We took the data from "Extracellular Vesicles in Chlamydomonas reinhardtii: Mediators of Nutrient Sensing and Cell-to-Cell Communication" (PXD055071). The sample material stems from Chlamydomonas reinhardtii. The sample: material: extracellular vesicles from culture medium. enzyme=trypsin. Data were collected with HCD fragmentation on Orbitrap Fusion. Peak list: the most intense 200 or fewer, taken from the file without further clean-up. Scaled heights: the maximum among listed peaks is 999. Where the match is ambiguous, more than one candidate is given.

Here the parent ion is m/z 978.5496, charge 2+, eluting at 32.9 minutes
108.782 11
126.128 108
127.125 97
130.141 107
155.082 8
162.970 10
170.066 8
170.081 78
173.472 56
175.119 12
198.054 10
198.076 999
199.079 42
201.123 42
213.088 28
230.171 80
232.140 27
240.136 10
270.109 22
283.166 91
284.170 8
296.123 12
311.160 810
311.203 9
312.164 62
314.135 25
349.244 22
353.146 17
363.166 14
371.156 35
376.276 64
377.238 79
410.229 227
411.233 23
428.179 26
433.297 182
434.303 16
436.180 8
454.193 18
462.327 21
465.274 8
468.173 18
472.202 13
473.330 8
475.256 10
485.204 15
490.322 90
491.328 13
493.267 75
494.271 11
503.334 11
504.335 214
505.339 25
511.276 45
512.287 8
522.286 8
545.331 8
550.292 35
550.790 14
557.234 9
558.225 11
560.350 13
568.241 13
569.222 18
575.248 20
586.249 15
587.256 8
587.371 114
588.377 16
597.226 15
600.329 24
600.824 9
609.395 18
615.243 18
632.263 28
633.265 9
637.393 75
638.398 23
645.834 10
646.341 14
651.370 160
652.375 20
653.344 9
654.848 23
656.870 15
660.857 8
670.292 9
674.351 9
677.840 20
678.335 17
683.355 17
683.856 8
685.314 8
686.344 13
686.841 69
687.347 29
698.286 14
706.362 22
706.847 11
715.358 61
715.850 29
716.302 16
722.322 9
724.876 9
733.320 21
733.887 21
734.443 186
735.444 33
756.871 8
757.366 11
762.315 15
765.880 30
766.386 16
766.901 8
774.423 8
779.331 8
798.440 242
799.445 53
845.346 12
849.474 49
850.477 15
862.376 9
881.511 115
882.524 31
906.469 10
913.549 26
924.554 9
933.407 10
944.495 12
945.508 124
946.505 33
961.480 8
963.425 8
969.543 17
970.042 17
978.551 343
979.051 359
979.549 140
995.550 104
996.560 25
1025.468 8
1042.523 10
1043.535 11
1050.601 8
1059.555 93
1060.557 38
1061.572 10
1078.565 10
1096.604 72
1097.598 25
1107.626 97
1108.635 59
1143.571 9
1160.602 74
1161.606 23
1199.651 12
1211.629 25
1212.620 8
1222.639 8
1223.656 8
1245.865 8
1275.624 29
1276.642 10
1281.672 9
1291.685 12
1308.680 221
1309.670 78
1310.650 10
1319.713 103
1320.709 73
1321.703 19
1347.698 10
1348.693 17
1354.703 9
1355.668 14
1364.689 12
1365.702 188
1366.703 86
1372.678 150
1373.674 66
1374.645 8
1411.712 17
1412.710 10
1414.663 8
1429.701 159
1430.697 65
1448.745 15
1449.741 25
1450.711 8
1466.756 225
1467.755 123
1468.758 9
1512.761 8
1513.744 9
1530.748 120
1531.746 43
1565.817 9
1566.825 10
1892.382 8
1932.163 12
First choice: [TMT6plex]-FIFPDGHGVIVLAEGR (prob. 0.99)
Calculated mass: 1955.0832 Da | Backbone bonds with an ion: 11 of 15 | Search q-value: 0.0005 | Order not fixed by the main ion series: G8-V9, V11-E14
What each peak is: 979.051 is prec++ isotope, 978.551 is prec++, 1466.756 is y14, 734.443 is b4, 979.549 is prec++ 2nd isotope, 1467.755 is y14 isotope, 126.128 is reporter ion, 130.141 is reporter ion, 1319.713 is y13, 127.125 is reporter ion, 1107.626 is y11, 490.322 is b2, 230.171 is whole tag, 377.238 is b1, 637.393 is b3, 1320.709 is y13 isotope, 1108.635 is y11 isotope, 849.474 is b5, 735.444 is b4 isotope, 232.140 is y2, 913.549 is y9, 1449.741 is y14-NH3, 600.329 is b9++, 638.398 is b3 isotope, 349.244 is a1, 733.887 is y14++, 462.327 is a2, 1321.703 is y13 2nd isotope, 609.395 is a3, 970.042 is prec-H2O++ isotope, 969.543 is prec-H2O++, 656.870 is b10++, 850.477 is b5 isotope, 1448.745 is y14-H2O, 491.328 is b2 isotope, 1199.651 is b9, 175.119 is y1, 1043.535 is b7, 724.876 is y14-H2O++, 1468.758 is y14 2nd isotope, 1050.601 is y10, 1222.639 is y12